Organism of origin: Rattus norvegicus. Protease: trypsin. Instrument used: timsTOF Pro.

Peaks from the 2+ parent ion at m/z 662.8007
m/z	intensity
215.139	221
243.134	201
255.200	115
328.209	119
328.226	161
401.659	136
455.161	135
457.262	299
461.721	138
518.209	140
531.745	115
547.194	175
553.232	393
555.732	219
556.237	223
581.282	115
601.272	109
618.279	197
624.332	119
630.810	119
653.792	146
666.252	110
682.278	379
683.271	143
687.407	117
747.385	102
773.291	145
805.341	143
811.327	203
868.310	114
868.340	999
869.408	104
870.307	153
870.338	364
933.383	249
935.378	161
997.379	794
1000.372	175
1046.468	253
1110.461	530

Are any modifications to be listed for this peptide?
Yes. Modification(s): oxidation on M10.

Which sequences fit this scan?
TLLEGEESRM(+15.99)SG, 99%

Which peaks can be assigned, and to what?
  215.139 b2
  243.134 internal-LE
  328.226 b3
  457.262 b4
  553.232 y5
  555.732 y10^2
  556.237 y10^2 isotope
  618.279 y6-CH4SO
  653.792 precursor-H2O^2
  682.278 y6
  811.327 y7
  868.340 y8
  933.383 y9-CH4SO
  997.379 y9
  1046.468 y10-CH4SO
  1110.461 y10

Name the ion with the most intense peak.
The peak at m/z 868.340 comes from y8, that is, the last 8 residues (GEESRMSG), charge 1+.

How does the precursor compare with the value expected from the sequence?
Since the calculated m/z is 662.8061, the error works out to -8.1 ppm.